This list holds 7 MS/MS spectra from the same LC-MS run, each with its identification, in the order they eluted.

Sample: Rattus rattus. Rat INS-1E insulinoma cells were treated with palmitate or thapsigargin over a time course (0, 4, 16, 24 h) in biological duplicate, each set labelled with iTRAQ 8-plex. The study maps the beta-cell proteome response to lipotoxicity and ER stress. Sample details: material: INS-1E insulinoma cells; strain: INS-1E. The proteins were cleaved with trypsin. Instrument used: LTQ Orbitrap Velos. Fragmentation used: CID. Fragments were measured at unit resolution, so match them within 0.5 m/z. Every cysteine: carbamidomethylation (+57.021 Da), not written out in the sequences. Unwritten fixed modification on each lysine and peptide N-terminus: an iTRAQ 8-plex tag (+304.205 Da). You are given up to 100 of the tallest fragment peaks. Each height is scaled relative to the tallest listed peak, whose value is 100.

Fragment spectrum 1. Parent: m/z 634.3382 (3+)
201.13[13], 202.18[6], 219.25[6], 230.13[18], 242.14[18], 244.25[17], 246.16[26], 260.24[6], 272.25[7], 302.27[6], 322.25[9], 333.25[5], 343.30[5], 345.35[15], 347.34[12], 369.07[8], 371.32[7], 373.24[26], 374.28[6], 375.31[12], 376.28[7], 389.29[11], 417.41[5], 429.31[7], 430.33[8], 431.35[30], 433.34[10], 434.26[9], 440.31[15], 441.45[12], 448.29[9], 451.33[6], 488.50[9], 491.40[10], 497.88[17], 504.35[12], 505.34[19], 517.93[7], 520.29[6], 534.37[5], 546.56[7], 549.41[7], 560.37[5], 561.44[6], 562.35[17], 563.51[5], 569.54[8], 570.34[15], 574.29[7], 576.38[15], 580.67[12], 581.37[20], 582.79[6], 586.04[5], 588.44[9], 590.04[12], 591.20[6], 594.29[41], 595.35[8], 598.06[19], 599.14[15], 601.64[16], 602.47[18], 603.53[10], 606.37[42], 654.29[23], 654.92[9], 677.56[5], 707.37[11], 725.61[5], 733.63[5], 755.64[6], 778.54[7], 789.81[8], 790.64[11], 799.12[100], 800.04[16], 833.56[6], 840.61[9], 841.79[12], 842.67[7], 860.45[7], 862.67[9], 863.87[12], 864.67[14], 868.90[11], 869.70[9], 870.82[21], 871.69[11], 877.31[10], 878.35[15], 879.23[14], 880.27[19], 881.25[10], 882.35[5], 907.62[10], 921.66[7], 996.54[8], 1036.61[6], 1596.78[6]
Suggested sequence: SSDLAEEEKER
ID confidence: very strong
Alternatives: none in contention
Modified residues: only the fixed ones; Calculated mass: 1899.9999 Da; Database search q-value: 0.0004; Neutral mass: 1899.993 Da
Assigned peaks:
m/z 433.34: y4++
m/z 497.88: y5++
m/z 562.35: y6++
m/z 375.31: y6+++
m/z 598.06: y7++
m/z 654.29: y8++
m/z 755.64: y10++
m/z 594.29: b3+
m/z 707.37: b4+
m/z 778.54: b5+
m/z 907.62: b6+
m/z 1036.61: b7+
m/z 799.12: b9++
m/z 863.87: b10++
m/z 576.38: b3-H2O+
m/z 574.29: b8-H2O++
m/z 790.64: b9-H2O++
m/z 451.33: a2+
m/z 595.35: b3+ isotope

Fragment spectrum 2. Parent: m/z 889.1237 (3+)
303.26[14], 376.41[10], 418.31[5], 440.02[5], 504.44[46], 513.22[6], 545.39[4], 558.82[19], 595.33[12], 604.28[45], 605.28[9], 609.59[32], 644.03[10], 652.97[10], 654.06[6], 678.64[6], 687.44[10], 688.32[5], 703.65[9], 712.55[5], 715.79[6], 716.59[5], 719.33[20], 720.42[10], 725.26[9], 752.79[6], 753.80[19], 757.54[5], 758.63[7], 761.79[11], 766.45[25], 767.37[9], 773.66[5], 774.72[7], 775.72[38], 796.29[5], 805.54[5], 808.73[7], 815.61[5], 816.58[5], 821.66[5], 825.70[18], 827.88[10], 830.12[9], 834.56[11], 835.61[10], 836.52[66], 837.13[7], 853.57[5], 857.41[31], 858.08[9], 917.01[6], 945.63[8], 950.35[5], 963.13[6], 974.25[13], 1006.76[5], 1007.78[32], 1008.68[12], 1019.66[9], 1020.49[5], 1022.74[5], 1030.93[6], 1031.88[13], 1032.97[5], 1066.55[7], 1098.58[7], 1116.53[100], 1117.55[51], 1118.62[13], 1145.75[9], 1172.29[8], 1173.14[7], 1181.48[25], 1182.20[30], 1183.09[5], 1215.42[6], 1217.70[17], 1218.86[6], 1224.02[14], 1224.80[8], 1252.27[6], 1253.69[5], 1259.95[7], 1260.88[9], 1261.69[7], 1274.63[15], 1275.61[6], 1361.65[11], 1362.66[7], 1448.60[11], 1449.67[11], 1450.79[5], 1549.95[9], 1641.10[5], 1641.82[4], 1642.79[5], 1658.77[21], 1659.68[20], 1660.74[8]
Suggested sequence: AKAQPLSSGTPGQDDGEDAGR
ID confidence: very strong
Alternatives: none in contention
Modified residues: only the fixed ones; Calculated mass: 2664.3565 Da; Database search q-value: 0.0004; Neutral mass: 2664.349 Da
Assigned peaks:
m/z 303.26: y3+
m/z 418.31: y4+
m/z 604.28: y6+
m/z 719.33: y7+
m/z 1116.53: y11+
m/z 558.82: y11++
m/z 1274.63: y13+
m/z 1361.65: y14+
m/z 1448.60: y15+
m/z 1658.77: y17+
m/z 830.12: y17++
m/z 1145.75: y20++
m/z 376.41: b1+
m/z 808.73: b2+
m/z 1007.78: b4+
m/z 504.44: b4++
m/z 652.97: b7++
m/z 1549.95: b10+
m/z 775.72: b10++
m/z 974.25: b14++
m/z 1031.88: b15++
m/z 1182.20: b18++
m/z 1022.74: b15-H2O++
m/z 609.59: y12++ or b6++
m/z 725.26: b9++ or y15++
m/z 605.28: y6+ isotope
m/z 720.42: y7+ isotope
m/z 1008.68: b4+ isotope
m/z 1117.55: y11+ isotope
m/z 1275.61: y13+ isotope
m/z 1362.66: y14+ isotope
m/z 1449.67: y15+ isotope
m/z 1659.68: y17+ isotope

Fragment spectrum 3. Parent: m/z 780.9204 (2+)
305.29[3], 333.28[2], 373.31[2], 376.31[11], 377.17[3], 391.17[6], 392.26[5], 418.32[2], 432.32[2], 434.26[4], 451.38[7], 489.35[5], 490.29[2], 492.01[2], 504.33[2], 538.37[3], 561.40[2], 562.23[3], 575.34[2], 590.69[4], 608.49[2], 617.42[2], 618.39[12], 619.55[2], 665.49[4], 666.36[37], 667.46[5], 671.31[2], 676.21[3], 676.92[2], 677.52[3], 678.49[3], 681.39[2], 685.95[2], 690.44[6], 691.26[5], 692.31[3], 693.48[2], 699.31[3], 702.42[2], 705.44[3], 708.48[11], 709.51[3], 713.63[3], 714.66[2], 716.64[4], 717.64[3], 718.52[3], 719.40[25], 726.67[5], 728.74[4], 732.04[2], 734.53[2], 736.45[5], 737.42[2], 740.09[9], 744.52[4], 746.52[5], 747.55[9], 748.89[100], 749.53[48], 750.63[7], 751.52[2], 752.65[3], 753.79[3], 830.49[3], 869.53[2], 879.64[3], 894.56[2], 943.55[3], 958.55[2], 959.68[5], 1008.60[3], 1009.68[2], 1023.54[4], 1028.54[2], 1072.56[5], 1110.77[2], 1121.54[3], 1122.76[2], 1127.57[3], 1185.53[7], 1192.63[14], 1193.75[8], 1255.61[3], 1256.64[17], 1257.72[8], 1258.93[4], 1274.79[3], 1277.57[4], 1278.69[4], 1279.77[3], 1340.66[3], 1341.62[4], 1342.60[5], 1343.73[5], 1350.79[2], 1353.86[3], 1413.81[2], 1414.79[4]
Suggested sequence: ALEEM[Oxidation]ESK
ID confidence: strong
Alternatives: none in contention
Modified residues: oxidation on M5; Calculated mass: 1559.8326 Da; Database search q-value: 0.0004; Neutral mass: 1559.826 Da
Assigned peaks:
m/z 451.38: y1+
m/z 538.37: y2+
m/z 667.46: y3+
m/z 943.55: y5+
m/z 1072.56: y6+
m/z 376.31: b1+
m/z 489.35: b2+
m/z 618.39: b3+
m/z 747.55: b4+
m/z 894.56: b5+
m/z 1023.54: b6+
m/z 719.40: a4+
m/z 377.17: b1+ isotope
m/z 490.29: b2+ isotope
m/z 619.55: b3+ isotope

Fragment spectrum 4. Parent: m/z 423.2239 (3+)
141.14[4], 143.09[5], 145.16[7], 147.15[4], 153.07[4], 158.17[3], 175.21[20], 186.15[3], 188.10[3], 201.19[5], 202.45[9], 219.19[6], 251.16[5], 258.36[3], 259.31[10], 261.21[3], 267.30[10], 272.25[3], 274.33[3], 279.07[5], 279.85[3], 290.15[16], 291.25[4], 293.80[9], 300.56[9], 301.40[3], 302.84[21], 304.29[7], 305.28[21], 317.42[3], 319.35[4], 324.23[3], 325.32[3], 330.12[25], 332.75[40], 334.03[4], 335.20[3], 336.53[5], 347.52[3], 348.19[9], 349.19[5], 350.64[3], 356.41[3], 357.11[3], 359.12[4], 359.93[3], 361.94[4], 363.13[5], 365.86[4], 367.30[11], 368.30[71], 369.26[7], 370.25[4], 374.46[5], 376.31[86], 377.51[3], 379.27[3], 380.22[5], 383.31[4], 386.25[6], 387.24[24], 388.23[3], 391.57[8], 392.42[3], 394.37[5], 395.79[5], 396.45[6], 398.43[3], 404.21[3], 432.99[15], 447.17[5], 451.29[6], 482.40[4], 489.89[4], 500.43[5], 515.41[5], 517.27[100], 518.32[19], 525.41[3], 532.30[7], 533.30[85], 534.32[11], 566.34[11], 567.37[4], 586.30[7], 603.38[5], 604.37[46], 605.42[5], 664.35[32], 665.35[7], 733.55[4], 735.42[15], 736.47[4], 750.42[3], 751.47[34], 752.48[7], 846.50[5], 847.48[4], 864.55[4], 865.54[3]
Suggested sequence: VEAM[Oxidation]LNDR
ID confidence: very strong
Alternatives: none in contention
Modified residues: oxidation on M4; Calculated mass: 1266.6545 Da; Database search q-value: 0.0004; Neutral mass: 1266.650 Da
Assigned peaks:
m/z 175.21: y1+
m/z 290.15: y2+
m/z 517.27: y4+
m/z 259.31: y4++
m/z 664.35: y5+
m/z 332.75: y5++
m/z 735.42: y6+
m/z 368.30: y6++
m/z 533.30: b2+
m/z 267.30: b2++
m/z 604.37: b3+
m/z 302.84: b3++
m/z 751.47: b4+
m/z 387.24: y3-NH3+
m/z 367.30: b4-H2O++
m/z 376.31: a1+ or b4++
m/z 432.99: b5++ or y7++
m/z 388.23: y3-NH3+ isotope
m/z 518.32: y4+ isotope
m/z 534.32: b2+ isotope
m/z 605.42: b3+ isotope
m/z 665.35: y5+ isotope
m/z 736.47: y6+ isotope
m/z 752.48: b4+ isotope

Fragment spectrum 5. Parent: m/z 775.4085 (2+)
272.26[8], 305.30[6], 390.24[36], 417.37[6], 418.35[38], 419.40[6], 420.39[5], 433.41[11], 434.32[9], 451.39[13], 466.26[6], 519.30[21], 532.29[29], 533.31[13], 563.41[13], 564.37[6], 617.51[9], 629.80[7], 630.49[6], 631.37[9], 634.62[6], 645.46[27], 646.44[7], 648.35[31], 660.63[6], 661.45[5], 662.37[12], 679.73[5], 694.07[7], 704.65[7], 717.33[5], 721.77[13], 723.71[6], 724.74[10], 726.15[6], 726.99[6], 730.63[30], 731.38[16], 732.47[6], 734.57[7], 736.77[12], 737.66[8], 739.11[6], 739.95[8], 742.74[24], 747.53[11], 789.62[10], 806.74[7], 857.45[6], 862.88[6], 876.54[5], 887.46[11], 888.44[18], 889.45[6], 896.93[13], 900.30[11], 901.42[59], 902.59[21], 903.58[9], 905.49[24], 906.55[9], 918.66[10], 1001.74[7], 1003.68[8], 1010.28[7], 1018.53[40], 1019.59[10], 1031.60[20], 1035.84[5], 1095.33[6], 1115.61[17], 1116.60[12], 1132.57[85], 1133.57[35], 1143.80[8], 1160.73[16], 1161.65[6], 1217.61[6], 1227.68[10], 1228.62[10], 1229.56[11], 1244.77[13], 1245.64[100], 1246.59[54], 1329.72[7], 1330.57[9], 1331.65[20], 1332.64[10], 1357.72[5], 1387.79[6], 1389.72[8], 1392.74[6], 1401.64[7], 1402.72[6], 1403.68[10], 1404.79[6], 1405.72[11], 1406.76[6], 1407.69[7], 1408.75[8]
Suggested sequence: LNLQEEEGSAR
ID confidence: very strong
Alternatives: none in contention
Modified residues: only the fixed ones; Calculated mass: 1548.8051 Da; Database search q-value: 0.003; Neutral mass: 1548.802 Da
Assigned peaks:
m/z 390.24: y4+
m/z 519.30: y5+
m/z 648.35: y6+
m/z 905.49: y8+
m/z 1018.53: y9+
m/z 1132.57: y10+
m/z 418.35: b1+
m/z 532.29: b2+
m/z 645.46: b3+
m/z 902.59: b5+
m/z 1031.60: b6+
m/z 1160.73: b7+
m/z 1217.61: b8+
m/z 887.46: y8-H2O+
m/z 888.44: y8-NH3+
m/z 1357.72: b10-H2O+
m/z 617.51: a3+
m/z 1003.68: a6+
m/z 419.40: b1+ isotope
m/z 533.31: b2+ isotope
m/z 646.44: b3+ isotope
m/z 889.45: y8-NH3+ isotope
m/z 903.58: b5+ isotope
m/z 906.55: y8+ isotope
m/z 1019.59: y9+ isotope
m/z 1133.57: y10+ isotope
m/z 1161.65: b7+ isotope

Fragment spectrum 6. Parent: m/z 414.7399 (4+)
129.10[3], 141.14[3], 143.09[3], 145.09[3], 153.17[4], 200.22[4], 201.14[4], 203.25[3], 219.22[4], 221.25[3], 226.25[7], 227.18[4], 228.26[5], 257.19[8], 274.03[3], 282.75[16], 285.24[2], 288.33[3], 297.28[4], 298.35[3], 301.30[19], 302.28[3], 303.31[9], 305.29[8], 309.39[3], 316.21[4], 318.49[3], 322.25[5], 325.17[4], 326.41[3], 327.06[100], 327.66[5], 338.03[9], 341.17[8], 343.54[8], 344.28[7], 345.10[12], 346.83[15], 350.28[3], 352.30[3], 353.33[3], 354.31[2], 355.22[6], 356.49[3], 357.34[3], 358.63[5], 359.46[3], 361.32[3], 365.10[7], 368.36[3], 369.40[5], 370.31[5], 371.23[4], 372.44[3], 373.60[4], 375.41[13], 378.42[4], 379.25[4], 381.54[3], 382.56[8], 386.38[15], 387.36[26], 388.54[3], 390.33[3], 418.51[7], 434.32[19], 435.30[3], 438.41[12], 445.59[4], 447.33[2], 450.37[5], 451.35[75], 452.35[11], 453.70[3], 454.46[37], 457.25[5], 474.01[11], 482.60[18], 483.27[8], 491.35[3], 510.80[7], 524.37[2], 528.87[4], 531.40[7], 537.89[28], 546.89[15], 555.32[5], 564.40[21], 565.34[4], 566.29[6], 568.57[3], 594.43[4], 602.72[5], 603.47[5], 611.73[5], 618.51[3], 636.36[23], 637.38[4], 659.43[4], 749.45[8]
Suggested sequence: ESDLSGAQIK
ID confidence: very strong
Alternatives: none in contention
Modified residues: only the fixed ones; Calculated mass: 1654.9351 Da; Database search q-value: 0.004; Neutral mass: 1654.930 Da
Assigned peaks:
m/z 451.35: y1+
m/z 564.40: y2+
m/z 282.75: y2++
m/z 346.83: y3++
m/z 382.56: y4++
m/z 454.46: y6++
m/z 434.32: b1+
m/z 636.36: b3+
m/z 749.45: b4+
m/z 375.41: b4++
m/z 546.89: b8++
m/z 438.41: b6-H2O++
m/z 474.01: b7-H2O++
m/z 537.89: b8-H2O++
m/z 435.30: b1+ isotope
m/z 452.35: y1+ isotope
m/z 565.34: y2+ isotope
m/z 637.38: b3+ isotope

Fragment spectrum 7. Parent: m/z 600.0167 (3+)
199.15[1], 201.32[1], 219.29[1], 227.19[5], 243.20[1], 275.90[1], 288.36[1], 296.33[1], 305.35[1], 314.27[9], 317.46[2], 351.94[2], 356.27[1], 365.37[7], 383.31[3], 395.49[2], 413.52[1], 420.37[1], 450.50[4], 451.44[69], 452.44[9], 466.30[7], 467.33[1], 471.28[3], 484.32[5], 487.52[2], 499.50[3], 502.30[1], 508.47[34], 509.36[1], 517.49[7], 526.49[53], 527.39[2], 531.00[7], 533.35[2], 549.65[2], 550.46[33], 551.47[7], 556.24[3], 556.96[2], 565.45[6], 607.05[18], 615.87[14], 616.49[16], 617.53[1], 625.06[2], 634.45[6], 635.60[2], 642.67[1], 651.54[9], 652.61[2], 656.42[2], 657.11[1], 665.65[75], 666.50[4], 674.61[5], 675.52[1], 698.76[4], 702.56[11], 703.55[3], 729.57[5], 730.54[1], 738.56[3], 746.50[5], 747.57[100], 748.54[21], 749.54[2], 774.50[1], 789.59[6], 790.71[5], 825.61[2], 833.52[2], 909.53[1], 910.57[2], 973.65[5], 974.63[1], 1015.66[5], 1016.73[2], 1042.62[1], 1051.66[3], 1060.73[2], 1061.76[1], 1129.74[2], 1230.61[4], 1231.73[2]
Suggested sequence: DLTIPESSTVK
ID confidence: very strong
Alternatives: none in contention
Modified residues: only the fixed ones; Calculated mass: 1797.0345 Da; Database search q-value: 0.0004; Neutral mass: 1797.028 Da
Assigned peaks:
m/z 451.44: y1+
m/z 550.46: y2+
m/z 651.54: y3+
m/z 738.56: y4+
m/z 825.61: y5+
m/z 1051.66: y7+
m/z 526.49: y7++
m/z 747.57: b4+
m/z 973.65: b6+
m/z 1060.73: b7+
m/z 531.00: b7++
m/z 674.61: b10++
m/z 517.49: y7-H2O++
m/z 616.49: b3-H2O+
m/z 729.57: b4-H2O+
m/z 565.45: b8-H2O++
m/z 615.87: b9-H2O++
m/z 665.65: b10-H2O++
m/z 452.44: y1+ isotope
m/z 551.47: y2+ isotope
m/z 617.53: b3-H2O+ isotope
m/z 652.61: y3+ isotope
m/z 730.54: b4-H2O+ isotope
m/z 748.54: b4+ isotope
m/z 974.63: b6+ isotope
m/z 1061.76: b7+ isotope